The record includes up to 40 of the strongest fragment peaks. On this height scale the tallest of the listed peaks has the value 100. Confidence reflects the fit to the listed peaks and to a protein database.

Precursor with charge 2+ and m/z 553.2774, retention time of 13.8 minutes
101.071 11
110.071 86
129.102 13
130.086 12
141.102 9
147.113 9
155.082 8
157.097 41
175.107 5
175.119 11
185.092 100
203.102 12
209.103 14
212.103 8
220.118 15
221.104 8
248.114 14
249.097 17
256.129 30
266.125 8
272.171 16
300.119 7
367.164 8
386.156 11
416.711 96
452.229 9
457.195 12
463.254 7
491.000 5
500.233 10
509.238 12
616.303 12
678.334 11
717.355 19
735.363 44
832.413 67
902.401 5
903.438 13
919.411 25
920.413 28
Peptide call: TTAPGGSASAGTK
Certainty: very high
Alternative assignments: none
Modified residues: none; Chemical formula: C44H76N14O19; Monoisotopic mass: 1104.5411 Da; Mass error: -0.8 ppm; Backbone bonds with an ion: 6 of 12; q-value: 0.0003; Protein's organism: Mus musculus; Neutral mass: 1104.540 Da; Residues the ladder does not order: G6-A8, S9-T12
Peak identities:
ion	m/z
y1+	147.11
y5+	463.25
y8+	678.33
y9+	735.36
y10+	832.41
y10++	416.71
y11++	452.23
b2+	203.10
y1-H2O+	129.10
y1-NH3+	130.09
y9-H2O+	717.36
b2-H2O+	185.09
b3-H2O+	256.13
a2+	175.11
int PG	155.08
int PGG	212.10

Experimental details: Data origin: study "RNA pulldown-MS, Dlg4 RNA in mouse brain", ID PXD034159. Organism: Mus musculus. Sample details: material: brain lysate; extract: RNA pulldown eluate (biotin elution). Digestion was done with trypsin. Data were collected on Q Exactive HF.